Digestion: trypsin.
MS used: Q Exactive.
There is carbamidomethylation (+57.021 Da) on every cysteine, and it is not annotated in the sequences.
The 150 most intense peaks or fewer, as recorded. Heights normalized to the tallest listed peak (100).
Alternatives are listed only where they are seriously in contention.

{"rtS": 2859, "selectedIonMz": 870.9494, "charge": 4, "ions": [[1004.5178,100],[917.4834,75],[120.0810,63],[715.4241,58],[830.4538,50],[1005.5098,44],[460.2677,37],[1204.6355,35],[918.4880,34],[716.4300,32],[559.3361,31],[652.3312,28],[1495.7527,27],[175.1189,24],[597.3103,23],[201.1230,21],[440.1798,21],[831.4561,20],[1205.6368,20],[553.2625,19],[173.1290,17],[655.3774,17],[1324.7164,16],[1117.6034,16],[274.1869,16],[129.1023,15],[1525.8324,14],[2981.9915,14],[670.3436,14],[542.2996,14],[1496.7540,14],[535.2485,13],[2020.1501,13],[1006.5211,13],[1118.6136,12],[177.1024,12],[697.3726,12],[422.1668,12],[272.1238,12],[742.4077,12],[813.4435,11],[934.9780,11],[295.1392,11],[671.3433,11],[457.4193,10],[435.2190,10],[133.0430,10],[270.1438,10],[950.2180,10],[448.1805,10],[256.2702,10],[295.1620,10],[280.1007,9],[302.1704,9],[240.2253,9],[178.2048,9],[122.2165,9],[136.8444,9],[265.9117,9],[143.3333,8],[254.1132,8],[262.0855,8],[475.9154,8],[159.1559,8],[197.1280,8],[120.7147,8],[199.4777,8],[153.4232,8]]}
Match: ESGPSLVKPSQTLSLTCTVSGFSLSSN[Deamidated]GVVWVR
How sure: very likely, 90%
Mods: deamidation on N27
Chemical formula: C152H246N40O51S
Monoisotopic mass: 3479.7606 Da
Error: +2.3 ppm
Matched intensity: 70%
Cleavages seen: 14 of 32
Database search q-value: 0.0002
What each peak is: y1 175.1189, y2 274.1869, y3 460.2677, y4 559.3361, y6 715.4241, y7 830.4538, y8 917.4834, y9 1004.5178, y10 1117.6034, y11 1204.6355, y14 1495.7527, b7 670.3436, b13 1324.7164, b16 2+ 813.4435, b5-H2O 440.1798, b6-H2O 553.2625, b7-H2O 652.3312, b12-H2O 2+ 597.3103, b14-H2O 2+ 697.3726, b18-H2O 2+ 934.9780, SL-CO internal 173.1290, SL internal 201.1230, TC internal 262.0855, N[Deamidated]GV internal 272.1238, TLS internal 302.1704, immonium F 120.0810, immonium C(cam) 133.0430, b7 isotope 671.3433, y6 isotope 716.4300, y7 isotope 831.4561, y8 isotope 918.4880, y10 isotope 1118.6136, y11 isotope 1205.6368, y14 isotope 1496.7540